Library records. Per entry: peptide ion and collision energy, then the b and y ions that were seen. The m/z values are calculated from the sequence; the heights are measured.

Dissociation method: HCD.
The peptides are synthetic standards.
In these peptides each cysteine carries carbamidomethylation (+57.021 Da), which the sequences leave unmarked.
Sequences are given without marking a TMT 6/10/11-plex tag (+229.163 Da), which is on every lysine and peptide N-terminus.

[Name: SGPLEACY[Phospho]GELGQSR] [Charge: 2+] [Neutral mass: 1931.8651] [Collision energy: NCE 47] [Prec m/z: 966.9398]
Ion m/z,Abund,ion
175.119,860,y1
262.151,300,y2
317.202,900,b1
374.224,1000,b2
390.210,120,y3
447.231,360,y4
471.276,190,b3
560.315,510,y5
584.361,540,b4
689.358,50,y6
713.403,760,b5
746.379,130,y7
784.440,340,b6
944.471,130,b7
1220.477,40,y10
//

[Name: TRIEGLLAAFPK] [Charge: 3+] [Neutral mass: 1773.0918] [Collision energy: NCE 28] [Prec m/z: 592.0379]
Ion m/z,Abund,ion
237.168,320,y2 2+
244.163,10,b2 2+
310.702,150,y3 2+
365.226,130,b4 2+
376.276,70,y1
393.737,10,b5 2+
450.279,70,b6 2+
473.328,1000,y2
506.821,240,b7 2+
542.340,420,b8 2+
577.858,920,b9 2+
620.397,170,y3
651.393,780,b10 2+
691.434,90,y4
762.471,50,y5
899.551,10,b6
1012.635,20,b7
1045.661,20,y8
1083.672,20,b8
1154.709,40,b9
1301.778,20,b10
//

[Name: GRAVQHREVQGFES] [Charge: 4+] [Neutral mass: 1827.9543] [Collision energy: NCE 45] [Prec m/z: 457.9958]
Ion m/z,Abund,ion
106.050,1000,y1
222.150,140,b2 2+
345.544,160,b7 3+
371.232,190,b5 2+
388.558,450,b8 3+
421.581,260,b9 3+
439.762,210,b6 2+
464.267,390,b10 3+
483.274,270,b11 3+
517.812,100,b7 2+
582.333,140,b8 2+
631.868,280,b9 2+
695.897,230,b10 2+
724.408,300,b11 2+
//

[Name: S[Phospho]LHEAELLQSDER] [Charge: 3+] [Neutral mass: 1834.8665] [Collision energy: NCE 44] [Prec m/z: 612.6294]
Ion m/z,Abund,ion
175.119,560,y1
304.162,1000,y2
324.159,660,b3 2+
374.185,10,y6 2+
388.681,520,b4 2+
397.169,170,b1
419.188,40,y3
424.199,270,b5 2+
430.727,20,y7 2+
488.721,120,b6 2+
506.221,90,y4
510.253,20,b2
634.279,120,y5
647.312,60,b3
747.363,130,y6
776.354,10,b4
860.447,60,y7
989.490,30,y8
1060.527,40,y9
//

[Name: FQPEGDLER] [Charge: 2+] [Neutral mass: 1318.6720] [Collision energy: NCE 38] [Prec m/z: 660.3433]
Ion m/z,Abund,ion
175.119,850,y1
304.162,60,y2
377.239,610,b1
417.246,1000,y3
505.297,860,b2
532.273,30,y4
589.294,300,y5
602.350,10,b3
718.337,30,y6
731.393,140,b4
788.414,40,b5
815.389,440,y7
903.441,620,b6
943.448,120,y8
1016.525,90,b7
1145.568,120,b8
//

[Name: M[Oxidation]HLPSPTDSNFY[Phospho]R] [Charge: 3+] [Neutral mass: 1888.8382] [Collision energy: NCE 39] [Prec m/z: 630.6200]
Ion m/z,Abund,ion
175.119,160,y1
257.636,300,b2 2+
314.178,220,b3 2+
362.704,30,b4 2+
377.206,210,b1
406.220,60,b5 2+
418.149,80,y2
514.265,1000,b2
540.213,270,y8 2+
565.217,100,y3
583.729,30,y9 2+
627.349,400,b3
632.256,30,y10 2+
679.260,90,y4
766.292,430,y5
811.433,30,b5
881.319,220,y6
982.367,190,y7
1079.419,190,y8
1166.451,60,y9
1263.504,60,y10
//

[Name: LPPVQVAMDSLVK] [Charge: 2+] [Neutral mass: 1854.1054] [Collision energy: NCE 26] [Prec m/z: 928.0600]
Ion m/z,Abund,ion
343.254,400,b1
376.276,70,y1
440.307,20,b2
475.344,20,y2
636.428,20,b4
675.460,90,y4
756.937,1000,y12 2+
764.487,20,b5
790.487,10,y5
863.555,20,b6
921.528,20,y6
992.565,30,y7
1091.633,20,y8
1180.660,60,b9
1219.692,30,y9
1380.776,10,b11
1415.813,20,y11
1479.844,20,b12
1512.866,310,y12
//

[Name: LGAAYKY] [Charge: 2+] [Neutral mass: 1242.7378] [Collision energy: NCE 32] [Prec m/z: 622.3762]
Ion m/z,Abund,ion
343.254,390,b1
400.276,150,b2
471.313,180,b3
531.839,380,b6 2+
539.339,240,y2
542.350,260,b4
702.402,290,y3
705.413,210,b5
773.440,290,y4
844.477,180,y5
901.498,1000,y6
//

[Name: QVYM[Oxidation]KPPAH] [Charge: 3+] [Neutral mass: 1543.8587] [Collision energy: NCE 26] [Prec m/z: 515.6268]
Ion m/z,Abund,ion
156.077,530,y1
324.167,50,y3
358.229,20,b1
389.742,40,y5 2+
421.219,370,y4
457.297,60,b2
562.831,860,b5 2+
611.357,60,b6 2+
620.361,60,b3
695.402,1000,b8 2+
767.396,20,b4
778.477,20,y5
//

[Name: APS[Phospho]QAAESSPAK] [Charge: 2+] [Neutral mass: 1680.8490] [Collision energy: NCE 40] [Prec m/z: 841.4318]
Ion m/z,Abund,ion
301.207,1000,b1
376.276,560,y1
447.313,50,y2
544.366,930,y3
631.398,330,y4
718.430,400,y5
847.472,160,y6
918.509,150,y7
989.547,70,y8
//

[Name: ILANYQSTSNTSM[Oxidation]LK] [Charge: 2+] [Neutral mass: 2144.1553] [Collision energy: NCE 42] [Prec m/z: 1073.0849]
Ion m/z,Abund,ion
343.254,1000,b1
376.276,440,y1
456.338,580,b2
489.360,160,y2
527.375,320,b3
641.418,290,b4
804.482,90,b5
932.540,60,b6
1019.572,20,b7
1321.695,10,b10
//

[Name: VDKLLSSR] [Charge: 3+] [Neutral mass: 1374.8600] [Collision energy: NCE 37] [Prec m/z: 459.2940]
Ion m/z,Abund,ion
175.119,950,y1
262.151,90,y2
329.239,160,b1
349.183,140,y3
401.265,480,b3 2+
444.266,550,b2
457.807,1000,b4 2+
462.267,200,y4
466.808,820,y6 2+
514.349,580,b5 2+
524.322,350,y7 2+
557.865,440,b6 2+
575.351,130,y5
601.381,670,b7 2+
//

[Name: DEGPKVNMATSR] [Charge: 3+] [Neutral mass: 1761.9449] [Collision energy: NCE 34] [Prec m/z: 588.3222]
Ion m/z,Abund,ion
175.119,740,y1
262.151,80,y2
345.197,710,b1
363.199,70,y3
434.236,110,y4
474.240,530,b2
493.290,540,b5 2+
531.261,180,b3
542.824,560,b6 2+
565.276,170,y5
568.326,80,y8 2+
599.845,910,b7 2+
616.853,300,y9 2+
645.364,1000,y10 2+
665.365,580,b8 2+
679.319,210,y6
700.884,730,b9 2+
709.885,840,y11 2+
751.408,340,b10 2+
778.388,110,y7
794.924,480,b11 2+
//

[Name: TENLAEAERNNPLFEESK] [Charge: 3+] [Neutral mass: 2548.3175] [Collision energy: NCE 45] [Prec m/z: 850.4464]
Ion m/z,Abund,ion
331.218,450,b1
376.276,730,y1
460.260,490,b2
463.308,560,y2
574.303,1000,b3
592.350,300,y3
622.328,40,b9 2+
687.387,810,b4
721.393,360,y4
736.371,80,b11 2+
758.425,640,b5
868.461,390,y5
887.467,670,b6
958.504,230,b7
981.545,110,y6
1078.598,220,y7
1087.547,220,b8
1306.684,80,y9
1471.734,50,b11
//